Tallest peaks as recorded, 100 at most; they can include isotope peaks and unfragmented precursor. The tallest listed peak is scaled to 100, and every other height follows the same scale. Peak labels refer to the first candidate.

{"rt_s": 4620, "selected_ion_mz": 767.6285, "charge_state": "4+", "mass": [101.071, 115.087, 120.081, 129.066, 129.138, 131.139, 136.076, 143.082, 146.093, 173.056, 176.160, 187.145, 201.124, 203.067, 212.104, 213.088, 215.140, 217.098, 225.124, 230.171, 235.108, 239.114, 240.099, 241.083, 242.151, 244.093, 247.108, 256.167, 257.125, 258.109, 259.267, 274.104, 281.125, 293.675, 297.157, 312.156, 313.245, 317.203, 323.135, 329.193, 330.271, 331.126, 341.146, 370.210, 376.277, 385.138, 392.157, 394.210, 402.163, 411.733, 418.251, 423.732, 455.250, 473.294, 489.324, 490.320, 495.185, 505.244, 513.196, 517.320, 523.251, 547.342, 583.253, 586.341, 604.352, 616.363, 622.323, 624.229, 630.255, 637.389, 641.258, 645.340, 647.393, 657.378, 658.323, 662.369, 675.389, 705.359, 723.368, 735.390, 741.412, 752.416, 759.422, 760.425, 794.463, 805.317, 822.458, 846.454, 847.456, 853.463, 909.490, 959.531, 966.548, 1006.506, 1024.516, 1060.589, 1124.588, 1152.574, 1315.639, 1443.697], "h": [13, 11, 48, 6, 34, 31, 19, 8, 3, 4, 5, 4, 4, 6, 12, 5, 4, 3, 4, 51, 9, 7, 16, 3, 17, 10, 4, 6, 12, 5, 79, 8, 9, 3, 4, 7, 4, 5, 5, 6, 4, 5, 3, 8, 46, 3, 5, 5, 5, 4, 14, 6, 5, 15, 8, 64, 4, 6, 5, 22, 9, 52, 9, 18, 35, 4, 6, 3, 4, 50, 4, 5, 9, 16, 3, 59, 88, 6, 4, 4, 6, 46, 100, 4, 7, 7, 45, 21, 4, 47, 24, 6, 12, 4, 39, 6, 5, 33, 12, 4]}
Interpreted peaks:
376.277,y(1) +K[TMT6plex]
490.320,y(2) +N
637.389,y(3) +F
752.416,y(4) +D
853.463,y(5) +T
966.548,y(6) +L
317.203,b(1) +[TMT6plex]-S
418.251,b(2) +T
517.320,b(3) +V
604.352,b(4) +S
675.389,b(5) +A
822.458,b(6) +F
909.490,b(7) +S
1024.516,b(8) +D
1152.574,b(9) +Q
1315.639,b(10) +Y
1443.697,b(11) +Q
473.294,y(2)-NH3
735.390,y(4)-NH3
586.341,b(4)-H2O
657.378,b(5)-H2O
1006.506,b(8)-H2O
489.324,a(3)
647.393,a(5)
794.463,a(6)
1124.588,a(9)
173.056,int(GD)
187.145,int(LT-CO)
201.124,int(TV)
203.067,int(SD)
215.140,int(LT)
217.098,int(FS-H2O)
235.108,int(FS)
240.099,int(QE-H2O)
242.151,int(QL)
244.093,int(DQ)
257.125,int(QQ)
258.109,int(QE)
274.104,int(TGD)
331.126,int(SDQ)
402.163,int(TGDQ)
101.071,Q immonium
120.081,F immonium
136.076,Y immonium
230.171,whole tag
129.138,reporter ion
131.139,reporter ion
Peptide: [TMT6plex]-STVSAFSDQYQQETGDQLTDFNK[TMT6plex] [0.99]
Modified residues: a TMT 6/10/11-plex tag on the N-terminus and a TMT 6/10/11-plex tag on K23
Calculated mass: 3066.4824 Da
Mass error: +0.8 ppm
Bond coverage: 17 of 22
Species: Bacillus subtilis

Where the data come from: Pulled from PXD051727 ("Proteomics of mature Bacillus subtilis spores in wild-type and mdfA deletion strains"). Biological source: Bacillus subtilis PY79. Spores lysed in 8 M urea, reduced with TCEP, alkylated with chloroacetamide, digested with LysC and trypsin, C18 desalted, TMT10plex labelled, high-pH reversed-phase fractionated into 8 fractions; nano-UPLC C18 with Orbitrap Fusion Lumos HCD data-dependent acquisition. Sample details: strain: PY79; material: mature spores; extract: high pH reversed-phase peptide fraction; fraction: 3. Digestion: trypsin.